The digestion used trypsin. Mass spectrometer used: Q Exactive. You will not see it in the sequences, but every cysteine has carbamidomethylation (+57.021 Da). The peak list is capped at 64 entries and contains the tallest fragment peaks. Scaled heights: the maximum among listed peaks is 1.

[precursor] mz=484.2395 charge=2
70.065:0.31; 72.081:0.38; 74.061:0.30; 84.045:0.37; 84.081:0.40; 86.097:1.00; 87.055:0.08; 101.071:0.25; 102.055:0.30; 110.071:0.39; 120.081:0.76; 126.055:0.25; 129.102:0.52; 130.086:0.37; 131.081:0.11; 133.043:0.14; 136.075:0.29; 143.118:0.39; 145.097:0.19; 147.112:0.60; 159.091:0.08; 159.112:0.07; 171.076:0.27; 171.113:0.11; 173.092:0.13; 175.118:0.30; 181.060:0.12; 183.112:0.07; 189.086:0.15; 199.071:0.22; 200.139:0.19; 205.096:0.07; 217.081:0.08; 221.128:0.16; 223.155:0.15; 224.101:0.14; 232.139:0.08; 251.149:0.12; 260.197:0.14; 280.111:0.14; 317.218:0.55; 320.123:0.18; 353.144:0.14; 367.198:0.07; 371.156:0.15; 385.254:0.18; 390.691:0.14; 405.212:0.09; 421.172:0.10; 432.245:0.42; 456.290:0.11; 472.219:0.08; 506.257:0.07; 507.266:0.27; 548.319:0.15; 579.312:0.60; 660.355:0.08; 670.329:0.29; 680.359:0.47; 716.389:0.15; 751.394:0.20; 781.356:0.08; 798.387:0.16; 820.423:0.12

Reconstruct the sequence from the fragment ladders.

The precursor ion (m/z 484.2395, charge 2+) has a neutral mass of 966.464 Da.

Reading the y ions from the C-terminus, with water plus a proton (19.018) as the start:
y1 147.112: +128.094 = K
y2 260.197: +113.085 = L/I
y3 317.218: +57.021 = G
y4 432.245: +115.027 = D
y5 579.312: +147.067 = F
y6 680.359: +101.047 = T
y7 751.394: +71.035 = A
Remaining mass between the last y ion and MH+: 216.08 = a gap that could be D + T, or E + S

Putting the steps together: <216.08>ATFDGLK. This is not a full sequence. L stands for leucine or isoleucine, which have the same mass.

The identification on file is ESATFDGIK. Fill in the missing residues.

Gap 216.08 -> ES (216.075)
Total: 966.466 Da calculated, 966.464 Da from the precursor.

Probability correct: 0.99
Explained peaks: {"74.061": "immonium T", "84.045": "immonium E-H2O", "84.081": "immonium K-NH3", "86.097": "immonium L/I", "102.055": "a1", "120.081": "immonium F", "129.102": "y1-H2O", "130.086": "y1-NH3", "143.118": "internal GI-CO", "145.097": "internal AT-CO", "147.112": "y1", "171.113": "internal GI", "173.092": "internal AT", "189.086": "a2", "199.071": "b2-H2O", "217.081": "b2", "260.197": "y2", "317.218": "y3", "320.123": "internal FDG", "367.198": "y7-H2O++", "371.156": "b4-H2O", "421.172": "internal TFDG", "432.245": "y4", "579.312": "y5", "680.359": "y6", "751.394": "y7", "820.423": "y8-H2O"}